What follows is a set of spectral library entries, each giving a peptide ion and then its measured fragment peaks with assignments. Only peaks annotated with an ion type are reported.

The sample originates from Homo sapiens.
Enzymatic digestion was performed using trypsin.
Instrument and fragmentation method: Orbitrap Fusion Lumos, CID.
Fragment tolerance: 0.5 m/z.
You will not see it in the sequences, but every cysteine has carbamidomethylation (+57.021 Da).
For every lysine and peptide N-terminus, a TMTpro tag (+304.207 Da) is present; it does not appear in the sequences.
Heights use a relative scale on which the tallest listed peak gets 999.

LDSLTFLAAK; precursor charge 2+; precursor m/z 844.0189
(1154.71) 999 (y8)
(1094.67) 960 (b7)
(1165.61) 889 (b8)
(834.79) 861 (prec-18^2+)
(593.33) 843 (y3)
(533.21) 824 (b2)
(522.30) 737 (y2)
(1236.77) 643 (b9)
(451.27) 634 (y1)
(706.36) 595 (y4)
(954.48) 559 (y6)
(981.45) 524 (b6)
(1269.63) 472 (y9)
(733.32) 400 (b4)
(963.42) 356 (b6-18)
(853.43) 257 (y5)
(418.28) 248 (b1)
(1067.61) 170 (y7)
(816.36) 168 (b5-18)
(620.28) 157 (b3)
(705.39) 121 (a4)
(715.31) 83 (b4-18)
(594.20) 75 (y3 iso1)
(1066.54) 68 (a7)
(390.29) 66 (a1)
(534.18) 58 (b2 iso1)
(523.21) 54 (y2 iso1)
(953.41) 54 (a6)
(452.22) 53 (y1 iso1)
(955.65) 50 (y6 iso1)
(592.30) 49 (a3)
(1270.72) 47 (y9 iso1)
(937.46) 47 (y6-17)
(1251.63) 32 (y9-18)
(1136.78) 31 (y8-18)
(734.18) 31 (b4 iso1)
(817.38) 29 (b5-18 iso1)
(707.36) 28 (y4 iso1)
(982.49) 27 (b6 iso1)
(621.10) 27 (b3 iso1)
(964.48) 23 (b6-18 iso1)
(1137.74) 20 (y8-18 iso1)
Reliability: near certain

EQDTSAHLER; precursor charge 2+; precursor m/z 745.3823
(813.31) 999 (y7)
(677.31) 838 (b3)
(736.47) 456 (prec-18^2+)
(1315.64) 343 (b9)
(537.29) 211 (b7^2+ or y4-17)
(658.23) 192 (b9^2+)
(434.16) 170 (b1)
(1316.77) 107 (b9 iso1)
(936.32) 96 (b6)
(554.20) 89 (y4)
(1073.41) 83 (b7)
(928.33) 81 (y8)
(562.16) 62 (b2)
(625.24) 55 (y5)
(778.21) 53 (b4)
(865.40) 49 (b5)
(712.28) 39 (y6)
(417.19) 38 (y3)
(678.34) 31 (b3 iso1)
(1287.52) 29 (a9)
Reliability: near certain

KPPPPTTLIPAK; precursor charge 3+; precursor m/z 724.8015
(777.65) 999 (b9^2+)
(619.31) 702 (y3)
(712.18) 258 (b8-18^2+)
(620.37) 207 (y3 iso1)
(718.44) 196 (y11^2+)
(737.42) 181 (b1)
(664.21) 86 (b7^2+)
(655.49) 82 (b7-18^2+)
(522.24) 40 (y2)
(732.37) 32 (y4)
(738.46) 27 (b1 iso1)
(451.24) 24 (y1)
(369.09) 21 (b1^2+)
Reliability: near certain

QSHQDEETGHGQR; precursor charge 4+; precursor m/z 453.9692
(360.36) 999 (y3)
(579.69) 806 (b7^2+)
(515.07) 708 (y9^2+ or b6^2+)
(328.28) 584 (y6^2+)
(249.14) 430 (y4^2+)
(433.41) 263 (b1)
(497.17) 214 (y4)
(520.13) 212 (b2)
(277.76) 181 (y5^2+)
(432.11) 160 (y11^3+)
(498.21) 58 (y4 iso1)
(434.60) 49 (b1 iso1)
Reliability: near certain